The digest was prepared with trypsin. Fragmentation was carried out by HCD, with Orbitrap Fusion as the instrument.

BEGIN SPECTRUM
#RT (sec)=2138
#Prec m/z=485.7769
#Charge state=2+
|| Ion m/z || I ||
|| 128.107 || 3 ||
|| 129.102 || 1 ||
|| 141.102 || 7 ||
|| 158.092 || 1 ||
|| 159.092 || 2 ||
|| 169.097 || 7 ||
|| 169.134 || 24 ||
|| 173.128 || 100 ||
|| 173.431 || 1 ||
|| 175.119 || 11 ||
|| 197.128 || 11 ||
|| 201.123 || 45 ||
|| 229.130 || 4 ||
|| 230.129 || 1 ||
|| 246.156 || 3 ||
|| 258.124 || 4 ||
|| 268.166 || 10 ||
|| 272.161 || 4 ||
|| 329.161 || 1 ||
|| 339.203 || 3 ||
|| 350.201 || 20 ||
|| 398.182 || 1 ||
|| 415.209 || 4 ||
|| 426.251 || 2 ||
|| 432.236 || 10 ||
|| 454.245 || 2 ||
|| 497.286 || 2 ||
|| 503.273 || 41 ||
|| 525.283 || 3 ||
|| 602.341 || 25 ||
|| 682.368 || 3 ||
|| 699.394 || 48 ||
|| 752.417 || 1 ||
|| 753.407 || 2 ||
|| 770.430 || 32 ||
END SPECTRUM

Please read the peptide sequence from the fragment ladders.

In neutral form, the 2+ precursor at m/z 485.7769 has a mass of 969.539 Da.

y ions: C-terminus first, starting mass water plus a proton (19.018):
y1 175.119: +156.101 = R
y2 246.156: +71.037 = A
y3 432.236: +186.080 = W
y4 503.273: +71.037 = A
y5 602.341: +99.068 = V
y6 699.394: +97.053 = P
y7 770.430: +71.036 = A
Spacing between the final y ion and MH+: 200.12 = a gap that fits L/I + S, or T + V (order open)

From a start of one proton (1.007), the b ions read from the N-terminal end:
b2 201.123: +200.116 = a gap that fits L/I + S, or T + V (order open)
b3 272.161: +71.038 = A

So far the sequence reads <gap 200.116>APVAWAR, with masses in place of the unread parts.

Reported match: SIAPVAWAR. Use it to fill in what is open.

- SI: calculated 200.116, observed 200.116
The peptide's calculated mass is 969.540 Da.

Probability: 99%
Annotated peaks: {"AP-CO internal": 141.102, "y1-NH3": 158.092, "imm(W)": 159.092, "AP internal": 169.097, "PV-CO internal": 169.134, "a2": 173.128, "y1": 175.119, "PV internal": 197.128, "b2": 201.123, "y2-NH3": 229.130, "AW-CO internal": 230.129, "y2": 246.156, "AW internal": 258.124, "APV internal": 268.166, "b3": 272.161, "AWA internal": 329.161, "APVA internal": 339.203, "y6^2": 350.201, "y3-NH3": 415.209, "y3": 432.236, "PVAW internal": 454.245, "y4": 503.273, "PVAWA internal": 525.283, "y5": 602.341, "y6-NH3": 682.368, "y6": 699.394, "y7-NH3": 753.407, "y7": 770.430}